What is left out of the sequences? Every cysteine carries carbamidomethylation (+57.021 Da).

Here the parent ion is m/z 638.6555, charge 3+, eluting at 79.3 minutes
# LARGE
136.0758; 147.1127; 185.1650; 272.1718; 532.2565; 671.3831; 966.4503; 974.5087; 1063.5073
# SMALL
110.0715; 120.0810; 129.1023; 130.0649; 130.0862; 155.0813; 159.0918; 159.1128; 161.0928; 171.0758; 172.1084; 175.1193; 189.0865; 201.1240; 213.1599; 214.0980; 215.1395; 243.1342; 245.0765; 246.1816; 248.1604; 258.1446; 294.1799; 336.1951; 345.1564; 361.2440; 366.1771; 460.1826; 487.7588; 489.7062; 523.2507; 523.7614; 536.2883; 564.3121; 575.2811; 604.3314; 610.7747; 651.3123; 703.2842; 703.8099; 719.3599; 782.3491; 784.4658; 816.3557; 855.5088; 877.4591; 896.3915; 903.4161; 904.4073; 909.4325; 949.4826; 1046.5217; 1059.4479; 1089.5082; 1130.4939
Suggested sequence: VHEVADMNYAIPANTIR
Estimated probability: 99%
Runners-up: none in contention
PTMs: none | Elemental formula: C83H132N24O26S | Calculated mass: 1912.9465 Da | Matched intensity: 22% | Backbone bonds with an ion: 9 of 16 | Observed mass: 1912.945 Da | Stretches of unproven order: V1-E3, V4-A5, P12-I16
Interpreted peaks: 110.0715: imm(H) | 136.0758: imm(Y) | 175.1193: y1 | 336.1951: y6²⁺ | 366.1771: b3 | 536.2883: b5 | 651.3123: b6 | 671.3831: y6 | 782.3491: b7 | 784.4658: y7 | 855.5088: y8 | 896.3915: b8 | 1059.4479: b9 | 1130.4939: b10

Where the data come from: Enzyme: trypsin. The data were collected using HCD fragmentation.